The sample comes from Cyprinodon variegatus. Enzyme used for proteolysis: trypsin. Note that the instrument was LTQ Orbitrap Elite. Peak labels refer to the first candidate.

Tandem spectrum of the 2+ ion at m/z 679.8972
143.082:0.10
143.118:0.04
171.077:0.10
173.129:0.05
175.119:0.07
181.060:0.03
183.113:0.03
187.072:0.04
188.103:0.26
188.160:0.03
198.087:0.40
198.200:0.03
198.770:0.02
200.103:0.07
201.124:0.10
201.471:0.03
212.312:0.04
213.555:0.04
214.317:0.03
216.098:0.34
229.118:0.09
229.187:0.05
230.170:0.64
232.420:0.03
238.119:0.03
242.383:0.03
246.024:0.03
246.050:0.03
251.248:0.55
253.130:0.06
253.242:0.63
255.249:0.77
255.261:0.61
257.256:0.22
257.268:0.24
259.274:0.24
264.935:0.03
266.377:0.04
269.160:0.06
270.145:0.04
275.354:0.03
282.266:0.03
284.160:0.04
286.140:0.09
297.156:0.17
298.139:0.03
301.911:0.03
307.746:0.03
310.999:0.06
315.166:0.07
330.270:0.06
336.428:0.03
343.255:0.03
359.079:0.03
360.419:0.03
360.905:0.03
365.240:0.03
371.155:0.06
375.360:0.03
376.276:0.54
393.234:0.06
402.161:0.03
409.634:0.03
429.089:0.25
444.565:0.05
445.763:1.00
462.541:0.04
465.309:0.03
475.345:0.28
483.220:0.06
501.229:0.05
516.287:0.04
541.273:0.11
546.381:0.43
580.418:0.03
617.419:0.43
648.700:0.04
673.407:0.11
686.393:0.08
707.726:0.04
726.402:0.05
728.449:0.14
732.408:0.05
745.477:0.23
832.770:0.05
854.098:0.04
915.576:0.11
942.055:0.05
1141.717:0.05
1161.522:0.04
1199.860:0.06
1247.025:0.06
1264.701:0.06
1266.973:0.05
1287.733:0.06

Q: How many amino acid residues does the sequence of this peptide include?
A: Residue count: 11.

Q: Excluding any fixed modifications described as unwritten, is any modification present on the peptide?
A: Yes: a TMT 6/10/11-plex tag on K11.

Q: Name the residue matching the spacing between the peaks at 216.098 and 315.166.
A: The separation is 99.068, consistent with valine (V) at residue mass 99.068.

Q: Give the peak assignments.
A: y_1 +K[TMT6plex] (376.276), y_2 +V (475.345), y_3 +A (546.381), y_4 +A (617.419), y_5 +Q (745.477), y_7 +GI (915.576), b_2 +NT (216.098), b_3 +V (315.166), b_5 +EG (501.229), y_5-NH3 (728.449), b_2-H2O (198.087), b_3-H2O (297.156), b_3-NH3 (298.139), b_5-H2O (483.220), a_2 (188.103), int(VEG) (286.140), tag ion (230.170)

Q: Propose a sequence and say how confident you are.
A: NTVEGIQAAVK[TMT6plex]
P(correct): 99%

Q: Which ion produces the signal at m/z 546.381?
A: That's y_3 at m/z 546.381, in other words the last 3 residues (AVK), charge 1+.

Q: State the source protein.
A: Vinculin (A0A3Q2EI91), residues 656 to 666.